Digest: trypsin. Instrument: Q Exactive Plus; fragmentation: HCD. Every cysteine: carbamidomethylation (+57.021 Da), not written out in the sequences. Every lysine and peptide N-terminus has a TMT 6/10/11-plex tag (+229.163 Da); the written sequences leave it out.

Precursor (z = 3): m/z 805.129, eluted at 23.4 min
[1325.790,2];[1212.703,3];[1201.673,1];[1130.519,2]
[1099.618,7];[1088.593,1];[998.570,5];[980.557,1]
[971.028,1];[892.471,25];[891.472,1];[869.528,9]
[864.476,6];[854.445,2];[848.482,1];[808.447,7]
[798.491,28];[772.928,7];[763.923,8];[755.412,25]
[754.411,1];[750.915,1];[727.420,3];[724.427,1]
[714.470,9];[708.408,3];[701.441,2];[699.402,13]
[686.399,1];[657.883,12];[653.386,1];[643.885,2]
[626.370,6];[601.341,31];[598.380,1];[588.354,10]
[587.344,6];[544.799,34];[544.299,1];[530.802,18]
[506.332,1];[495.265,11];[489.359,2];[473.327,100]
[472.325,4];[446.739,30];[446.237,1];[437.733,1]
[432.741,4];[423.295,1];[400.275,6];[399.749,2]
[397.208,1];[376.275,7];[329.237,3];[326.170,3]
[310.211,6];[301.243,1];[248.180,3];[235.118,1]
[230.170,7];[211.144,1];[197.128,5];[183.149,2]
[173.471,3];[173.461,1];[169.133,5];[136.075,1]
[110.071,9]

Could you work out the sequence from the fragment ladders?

Neutral precursor mass: 2412.365 Da, from m/z 805.129 at charge 3+.

y ions: C-terminus first, starting mass water plus a proton (19.018):
y1 376.275: +357.257 = K(+229.16)
y2 473.327: +97.052 = P
y3 588.354: +115.027 = a gap consistent with D
y4 701.441: +113.087 = L/I
y5 798.491: +97.050 = P
y6 869.528: +71.037 = A
y7 998.570: +129.042 = E
y8 1099.618: +101.048 = T
y9 1212.703: +113.085 = L/I
y10 1325.790: +113.087 = L/I
Spacing between the final y ion and MH+: 1087.58 = a gap that this step does not resolve

b-ion series, N-terminus onward, starting at 1.007 (a proton):
b1 329.237: +328.230 = V with the terminal +229.16
b2 400.275: +71.038 = A
b4 626.370: +226.095 = possibly E + P
b5 755.412: +129.042 = E
b6 892.471: +137.059 = H
b8 1088.593: +196.122 = possibly P + V
b9 1201.673: +113.080 = L/I

Together the steps give VA<226.095>EH<196.122>LLTEAPL<115.027>PK, with each open stretch written as its mass. Read L as L or I.

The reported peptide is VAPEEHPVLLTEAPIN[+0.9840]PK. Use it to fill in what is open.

PE accounts for the 226.095 gap (calc. 226.095).
PV accounts for the 196.122 gap (calc. 196.121).
N[+0.9840] accounts for the 115.027 gap (calc. 115.027).
Total: 2412.367 Da calculated, 2412.365 Da from the precursor.

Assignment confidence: 99%
Identified fragments:
110.071 → Imm-H
169.133 → internal-PV-CO
183.149 → internal-PI-CO
197.128 → internal-PV
211.144 → internal-PI
230.170 → intact tag
235.118 → internal-HP
301.243 → a1
310.211 → internal-PVL
326.170 → internal-PIN[+0.9840]
329.237 → b1
376.275 → y1
397.208 → internal-APIN[+0.9840]
399.749 → y5²⁺
400.275 → b2
423.295 → internal-PVLL
437.733 → b6-H2O²⁺
446.739 → b6²⁺
473.327 → y2
495.265 → b7²⁺
544.799 → b8²⁺
588.354 → y3
598.380 → a4
601.341 → b9²⁺
626.370 → b4
653.386 → internal-PVLLTE
657.883 → b10²⁺
699.402 → b11-H2O²⁺
701.441 → y4
708.408 → b11²⁺
727.420 → a5
755.412 → b5
763.923 → b12-H2O²⁺
772.928 → b12²⁺
798.491 → y5
808.447 → b13²⁺
864.476 → a6
869.528 → y6
892.471 → b6
971.028 → b16²⁺
980.557 → y7-H2O
998.570 → y7
1088.593 → b8
1099.618 → y8
1201.673 → b9
1212.703 → y9
1325.790 → y10